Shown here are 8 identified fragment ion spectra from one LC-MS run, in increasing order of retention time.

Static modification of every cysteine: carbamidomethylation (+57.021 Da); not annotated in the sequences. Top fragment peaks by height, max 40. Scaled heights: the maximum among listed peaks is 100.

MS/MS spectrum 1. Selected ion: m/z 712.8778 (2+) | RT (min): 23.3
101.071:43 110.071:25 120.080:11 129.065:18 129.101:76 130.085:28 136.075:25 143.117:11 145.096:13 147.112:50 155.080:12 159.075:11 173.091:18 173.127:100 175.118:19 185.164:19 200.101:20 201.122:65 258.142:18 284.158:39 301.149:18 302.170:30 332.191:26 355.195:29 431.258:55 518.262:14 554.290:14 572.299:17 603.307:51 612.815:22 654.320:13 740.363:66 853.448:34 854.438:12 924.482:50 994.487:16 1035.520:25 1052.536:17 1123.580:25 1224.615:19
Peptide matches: {"SLTAQALHGDVGQK": "high"}
Peak annotations: 101.071: Q immonium, 110.071: H immonium, 129.101: y1-H2O, 130.085: y1-NH3, 145.096: internal TA-CO, 147.112: y1, 155.080: internal TA-H2O, 173.091: internal TA, 173.127: a2, 200.101: internal AQ, 201.122: b2, 258.142: y2-NH3, 284.158: b3-H2O, 301.149: internal TAQ, 302.170: b3, 332.191: y3, 355.195: b4-H2O, 431.258: y4, 518.262: y10-NH3++, 554.290: b6-H2O, 572.299: b6, 603.307: y6, 612.815: y12++, 740.363: y7, 853.448: y8, 924.482: y9, 994.487: b10, 1035.520: y10-NH3, 1052.536: y10, 1123.580: y11, 1224.615: y12

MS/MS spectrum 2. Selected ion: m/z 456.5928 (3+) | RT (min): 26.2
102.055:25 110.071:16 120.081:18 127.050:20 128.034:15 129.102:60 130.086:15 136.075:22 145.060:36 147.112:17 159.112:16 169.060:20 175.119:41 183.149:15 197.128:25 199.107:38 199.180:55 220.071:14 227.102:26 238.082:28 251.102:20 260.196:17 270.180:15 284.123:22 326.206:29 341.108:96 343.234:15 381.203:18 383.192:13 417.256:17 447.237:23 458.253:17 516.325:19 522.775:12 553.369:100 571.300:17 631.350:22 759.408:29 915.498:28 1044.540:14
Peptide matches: {"LLPEGVQDVNKR": "high"}
Peak annotations: 102.055: E immonium, 175.119: y1, 199.180: a2, 284.123: internal PEG, 381.203: y10+++, 383.192: internal PEGV, 417.256: y3, 458.253: y8++, 516.325: y4, 522.775: y9++, 571.300: y10++, 631.350: y5, 759.408: y6, 915.498: y8, 1044.540: y9

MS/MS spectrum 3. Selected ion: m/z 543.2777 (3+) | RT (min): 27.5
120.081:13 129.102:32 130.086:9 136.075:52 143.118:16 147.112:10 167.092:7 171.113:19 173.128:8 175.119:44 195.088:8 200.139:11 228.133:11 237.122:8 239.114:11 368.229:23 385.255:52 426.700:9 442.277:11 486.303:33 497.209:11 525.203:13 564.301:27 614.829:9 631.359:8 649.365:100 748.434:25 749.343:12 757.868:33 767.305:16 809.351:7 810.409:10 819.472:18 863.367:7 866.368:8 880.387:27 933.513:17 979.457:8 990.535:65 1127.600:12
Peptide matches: {"IGNDTHGNAVYTPLR": "high"}
Peak annotations: 136.075: Y immonium, 143.118: a2, 167.092: internal HG-CO, 171.113: b2, 175.119: y1, 195.088: internal HG, 239.114: internal TH, 368.229: y3-NH3, 385.255: y3, 486.303: y4, 564.301: y10++, 614.829: y11++, 631.359: y5-H2O, 649.365: y5, 748.434: y6, 757.868: y14++, 809.351: b8, 819.472: y7, 863.367: b9-NH3, 880.387: b9, 933.513: y8, 979.457: b10, 990.535: y9, 1127.600: y10

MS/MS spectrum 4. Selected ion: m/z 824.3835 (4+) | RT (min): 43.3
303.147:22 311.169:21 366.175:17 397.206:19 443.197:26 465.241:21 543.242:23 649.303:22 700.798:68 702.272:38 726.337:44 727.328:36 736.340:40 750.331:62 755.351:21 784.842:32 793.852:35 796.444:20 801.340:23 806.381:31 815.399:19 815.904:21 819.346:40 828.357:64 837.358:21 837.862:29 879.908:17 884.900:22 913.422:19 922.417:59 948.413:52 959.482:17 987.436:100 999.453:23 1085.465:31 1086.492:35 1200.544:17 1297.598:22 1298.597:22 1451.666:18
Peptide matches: {"GRGGDSGDVFHGGSGGVSSLGPGPNVYPNTDSYK": "fairly high"}
Peak annotations: 311.169: internal PNV, 366.175: internal PGPN, 397.206: y3, 443.197: b5, 465.241: internal PGPNV, 543.242: b11++, 649.303: y11++, 700.798: b16++, 702.272: b8, 726.337: y13++, 727.328: y6, 750.331: b17++, 784.842: b18-H2O++, 793.852: b18++, 801.340: b9, 828.357: b19-H2O++, 837.358: b19++, 837.862: b19++ isotope, 884.900: b20-H2O++, 913.422: b21-H2O++, 922.417: b21++, 948.413: b10, 987.436: y8, 999.453: b23++, 1085.465: b11, 1086.492: y9, 1200.544: y10, 1297.598: y11, 1298.597: y11 isotope, 1451.666: y13

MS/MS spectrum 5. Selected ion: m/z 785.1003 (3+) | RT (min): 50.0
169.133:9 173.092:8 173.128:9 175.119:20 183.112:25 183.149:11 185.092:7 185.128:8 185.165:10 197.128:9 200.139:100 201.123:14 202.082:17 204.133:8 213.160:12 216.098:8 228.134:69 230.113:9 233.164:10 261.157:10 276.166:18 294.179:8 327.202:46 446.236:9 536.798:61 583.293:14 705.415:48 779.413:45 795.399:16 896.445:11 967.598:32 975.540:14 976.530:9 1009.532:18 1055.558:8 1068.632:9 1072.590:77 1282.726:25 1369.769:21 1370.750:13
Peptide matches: {"NIVIATGSEVSPLPPVPVHNAGGK": "fairly high"}
Peak annotations: 169.133: internal PV-CO, 173.092: internal AT, 185.092: internal SP, 185.128: internal IA, 185.165: internal IV-CO, 197.128: internal PV, 200.139: a2, 204.133: y2, 213.160: internal IV, 228.134: b2, 230.113: internal ATG, 261.157: y3, 294.179: internal PPV, 327.202: b3, 446.236: y5, 536.798: y11++, 583.293: y6, 779.413: y8, 975.540: y10, 1055.558: y11-NH3, 1072.590: y11, 1282.726: y13, 1369.769: y14

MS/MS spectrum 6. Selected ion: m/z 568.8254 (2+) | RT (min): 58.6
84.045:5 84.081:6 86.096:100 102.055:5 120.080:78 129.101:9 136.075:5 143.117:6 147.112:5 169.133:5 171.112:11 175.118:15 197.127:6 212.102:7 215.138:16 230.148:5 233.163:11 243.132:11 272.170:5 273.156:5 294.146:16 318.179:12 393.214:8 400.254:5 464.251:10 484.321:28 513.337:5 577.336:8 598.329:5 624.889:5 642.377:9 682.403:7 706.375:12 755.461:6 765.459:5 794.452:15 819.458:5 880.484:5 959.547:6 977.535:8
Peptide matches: {"QTLPVYLFR": "fairly high"}
Peak annotations: 84.045: Q-NH3 immonium, 86.096: L/I immonium, 120.080: F immonium, 136.075: Y immonium, 169.133: internal PV-CO, 175.118: y1, 197.127: internal PV, 212.102: b2-H2O, 215.138: internal TL, 598.329: y4, 794.452: y6

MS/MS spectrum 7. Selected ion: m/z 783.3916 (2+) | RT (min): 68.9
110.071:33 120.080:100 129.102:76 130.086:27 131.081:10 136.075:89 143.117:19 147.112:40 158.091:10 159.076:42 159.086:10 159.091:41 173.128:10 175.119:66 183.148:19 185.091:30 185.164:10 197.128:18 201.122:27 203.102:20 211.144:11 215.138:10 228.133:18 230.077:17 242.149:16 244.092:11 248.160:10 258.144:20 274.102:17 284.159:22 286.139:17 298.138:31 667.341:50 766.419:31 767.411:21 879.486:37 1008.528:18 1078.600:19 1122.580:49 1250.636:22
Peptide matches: {"DSLQNELVSELYR": "high"}
Peak annotations: 136.075: Y immonium, 158.091: y1-NH3, 175.119: y1, 298.138: b3-H2O, 667.341: y5, 879.486: y7, 1008.528: y8, 1122.580: y9, 1250.636: y10

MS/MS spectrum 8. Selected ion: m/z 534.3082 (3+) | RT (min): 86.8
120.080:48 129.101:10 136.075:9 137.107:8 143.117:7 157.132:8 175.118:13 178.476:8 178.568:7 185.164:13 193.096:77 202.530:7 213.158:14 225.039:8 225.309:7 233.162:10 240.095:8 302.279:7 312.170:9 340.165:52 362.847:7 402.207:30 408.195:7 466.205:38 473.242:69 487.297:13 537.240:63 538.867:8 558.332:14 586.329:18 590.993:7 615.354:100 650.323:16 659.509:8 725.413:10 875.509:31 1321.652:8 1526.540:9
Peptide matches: {"VLLQALAELIAGM(+15.99)SR": "fairly high"}
Peak annotations: 175.118: y1, 185.164: a2, 213.158: b2, 402.207: y4-CH4SO, 466.205: y4, 473.242: y9-H2O++, 537.240: y5, 586.329: y6-CH4SO, 650.323: y6

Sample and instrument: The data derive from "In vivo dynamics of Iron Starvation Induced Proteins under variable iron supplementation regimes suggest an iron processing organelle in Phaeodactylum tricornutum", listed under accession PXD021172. The sample under study is from Phaeodactylum tricornutum. Sample details: material: cells. Proteins were subjected to digestion with trypsin. Spectra from Q Exactive Plus.